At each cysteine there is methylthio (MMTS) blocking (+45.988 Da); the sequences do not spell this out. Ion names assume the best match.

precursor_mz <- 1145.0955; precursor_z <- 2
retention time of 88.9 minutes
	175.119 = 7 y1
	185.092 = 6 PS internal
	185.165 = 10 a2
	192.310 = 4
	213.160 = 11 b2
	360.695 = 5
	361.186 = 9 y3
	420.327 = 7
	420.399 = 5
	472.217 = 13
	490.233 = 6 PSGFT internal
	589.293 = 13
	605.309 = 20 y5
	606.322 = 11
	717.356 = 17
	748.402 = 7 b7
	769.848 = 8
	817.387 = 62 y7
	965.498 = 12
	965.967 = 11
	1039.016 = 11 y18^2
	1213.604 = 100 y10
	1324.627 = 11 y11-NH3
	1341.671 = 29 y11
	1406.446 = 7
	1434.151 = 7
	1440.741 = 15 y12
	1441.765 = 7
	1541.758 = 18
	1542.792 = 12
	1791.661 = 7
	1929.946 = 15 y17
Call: LVFPSGFTVQPWIPDMLGER
Probability correct: 99%
Close rivals: none
PTMs: none
Mass error: +4.4 ppm
Order not shown by the fragments: L1-V2, P4-F7, P11-I13, P14-D15, M16-L17, G18-E19

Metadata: Organism(s): Diaphorina citri. Protease for the digest: trypsin. What were the spectra measured on? Q Exactive.